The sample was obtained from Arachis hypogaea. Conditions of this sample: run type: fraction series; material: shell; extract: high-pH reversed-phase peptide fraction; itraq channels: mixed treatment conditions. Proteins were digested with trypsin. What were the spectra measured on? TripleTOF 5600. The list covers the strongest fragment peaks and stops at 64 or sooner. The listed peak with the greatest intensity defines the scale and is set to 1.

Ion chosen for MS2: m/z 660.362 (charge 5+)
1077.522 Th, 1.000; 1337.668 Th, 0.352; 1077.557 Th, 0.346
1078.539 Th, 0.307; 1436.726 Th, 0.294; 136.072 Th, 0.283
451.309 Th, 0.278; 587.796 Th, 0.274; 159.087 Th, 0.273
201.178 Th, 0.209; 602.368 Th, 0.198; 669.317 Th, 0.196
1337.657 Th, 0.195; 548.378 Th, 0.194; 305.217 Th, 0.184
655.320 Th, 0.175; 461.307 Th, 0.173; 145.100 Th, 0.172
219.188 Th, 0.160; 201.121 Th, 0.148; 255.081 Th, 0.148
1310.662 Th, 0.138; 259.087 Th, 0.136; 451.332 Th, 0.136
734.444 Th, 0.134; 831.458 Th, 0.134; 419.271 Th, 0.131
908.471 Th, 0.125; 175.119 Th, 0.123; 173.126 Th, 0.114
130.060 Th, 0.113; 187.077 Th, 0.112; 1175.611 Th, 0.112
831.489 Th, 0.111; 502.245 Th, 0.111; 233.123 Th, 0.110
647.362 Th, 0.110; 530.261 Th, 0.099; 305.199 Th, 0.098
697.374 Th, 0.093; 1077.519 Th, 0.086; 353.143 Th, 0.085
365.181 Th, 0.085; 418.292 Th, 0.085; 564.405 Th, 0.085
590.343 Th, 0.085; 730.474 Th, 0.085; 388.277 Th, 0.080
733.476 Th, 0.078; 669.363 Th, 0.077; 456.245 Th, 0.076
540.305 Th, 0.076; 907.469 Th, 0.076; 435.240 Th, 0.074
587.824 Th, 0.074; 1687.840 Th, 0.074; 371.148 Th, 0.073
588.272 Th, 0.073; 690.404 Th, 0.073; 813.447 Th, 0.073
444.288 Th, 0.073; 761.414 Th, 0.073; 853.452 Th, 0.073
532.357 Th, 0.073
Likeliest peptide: (+304.21)-RPASN(+0.98)MDPYVVTSLIADTTILWK(+304.21)P
ID confidence: 0.85
Alternative assignments: none of these, 0.15
Modified residues: an iTRAQ 8-plex tag on the N-terminus, deamidation on N5 and an iTRAQ 8-plex tag on K23
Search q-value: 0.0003
Protein: Glutamine synthetase (Ahy_B05g075516, A0A444Z1D2)
Residues: 334-357
Measured neutral mass: 3296.774 Da
What each peak is:
1077.522 Th, 1.000 b7; 1337.668 Th, 0.352 none; 1077.557 Th, 0.346 none
1078.539 Th, 0.307 none; 1436.726 Th, 0.294 b10; 136.072 Th, 0.283 none
451.309 Th, 0.278 none; 587.796 Th, 0.274 b8 2+; 159.087 Th, 0.273 none
201.178 Th, 0.209 none; 602.368 Th, 0.198 none; 669.317 Th, 0.196 b9 2+
1337.657 Th, 0.195 b9; 548.378 Th, 0.194 y2; 305.217 Th, 0.184 none
655.320 Th, 0.175 none; 461.307 Th, 0.173 b1; 145.100 Th, 0.172 none
219.188 Th, 0.160 none; 201.121 Th, 0.148 none; 255.081 Th, 0.148 none
1310.662 Th, 0.138 none; 259.087 Th, 0.136 none; 451.332 Th, 0.136 none
734.444 Th, 0.134 y3; 831.458 Th, 0.134 b5; 419.271 Th, 0.131 none
908.471 Th, 0.125 none; 175.119 Th, 0.123 none; 173.126 Th, 0.114 none
130.060 Th, 0.113 none; 187.077 Th, 0.112 none; 1175.611 Th, 0.112 none
831.489 Th, 0.111 y12 2+; 502.245 Th, 0.111 none; 233.123 Th, 0.110 none
647.362 Th, 0.110 none; 530.261 Th, 0.099 b7-H2O 2+; 305.199 Th, 0.098 none
697.374 Th, 0.093 none; 1077.519 Th, 0.086 none; 353.143 Th, 0.085 none
365.181 Th, 0.085 none; 418.292 Th, 0.085 none; 564.405 Th, 0.085 none
590.343 Th, 0.085 none; 730.474 Th, 0.085 none; 388.277 Th, 0.080 none
733.476 Th, 0.078 none; 669.363 Th, 0.077 none; 456.245 Th, 0.076 none
540.305 Th, 0.076 none; 907.469 Th, 0.076 none; 435.240 Th, 0.074 none
587.824 Th, 0.074 none; 1687.840 Th, 0.074 none; 371.148 Th, 0.073 none
588.272 Th, 0.073 none; 690.404 Th, 0.073 none; 813.447 Th, 0.073 b5-H2O
444.288 Th, 0.073 none; 761.414 Th, 0.073 none; 853.452 Th, 0.073 none
532.357 Th, 0.073 none